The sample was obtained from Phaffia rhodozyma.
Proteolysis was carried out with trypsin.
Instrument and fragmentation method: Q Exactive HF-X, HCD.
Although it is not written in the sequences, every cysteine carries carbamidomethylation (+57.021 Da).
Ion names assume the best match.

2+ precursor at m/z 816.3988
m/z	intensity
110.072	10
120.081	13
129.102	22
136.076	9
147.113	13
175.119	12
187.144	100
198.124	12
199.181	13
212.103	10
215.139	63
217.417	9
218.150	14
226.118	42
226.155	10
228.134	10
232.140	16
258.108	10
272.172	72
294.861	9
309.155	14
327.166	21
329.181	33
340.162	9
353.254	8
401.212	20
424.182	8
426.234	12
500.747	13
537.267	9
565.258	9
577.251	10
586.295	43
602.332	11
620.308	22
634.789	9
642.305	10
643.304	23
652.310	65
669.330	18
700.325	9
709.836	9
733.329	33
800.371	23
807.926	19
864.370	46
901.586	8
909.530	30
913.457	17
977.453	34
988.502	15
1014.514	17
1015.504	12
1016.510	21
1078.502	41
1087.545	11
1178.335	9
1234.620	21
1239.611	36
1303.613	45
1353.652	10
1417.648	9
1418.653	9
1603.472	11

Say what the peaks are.
| m/z | ion |
|---|---|
| 175.119 | y1 |
| 272.172 | y2 |
| 401.212 | y3 |
| 586.295 | y5 |
| 733.329 | y6 |
| 864.370 | y7 |
| 977.453 | y8 |
| 1078.502 | y9 |
| 1303.613 | y11 |
| 652.310 | y11++ |
| 1417.648 | y12 |
| 215.139 | b2 |
| 329.181 | b3 |
| 426.234 | b4 |
| 669.330 | y6-CH4SO |
| 800.371 | y7-CH4SO |
| 913.457 | y8-CH4SO |
| 1239.611 | y11-CH4SO |
| 620.308 | y11-CH4SO++ |
| 643.304 | y11-H2O++ |
| 1353.652 | y12-CH4SO |
| 700.325 | y12-H2O++ |
| 537.267 | b5-NH3 |
| 187.144 | a2 |
| 198.124 | internal PQ-CO |
| 212.103 | internal NP |
| 226.118 | internal PQ |
| 228.134 | internal IN |
| 258.108 | internal QE |
| 309.155 | internal PQT-H2O |
| 327.166 | internal PQT |
| 340.162 | internal NPQ |
| 1418.653 | y12 M+1 |

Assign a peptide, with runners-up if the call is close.
- TINPQTLMM(ox)GQEPR: 98%

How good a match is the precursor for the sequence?
Since the calculated m/z is 816.3976, the error works out to +1.4 ppm.

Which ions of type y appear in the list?
y1, y2, y3, y5, y6, y7, y8, y9, y11 and y12.

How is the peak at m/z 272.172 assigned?
That's y2 at m/z 272.172, in other words the last 2 residues (PR), charge 1+.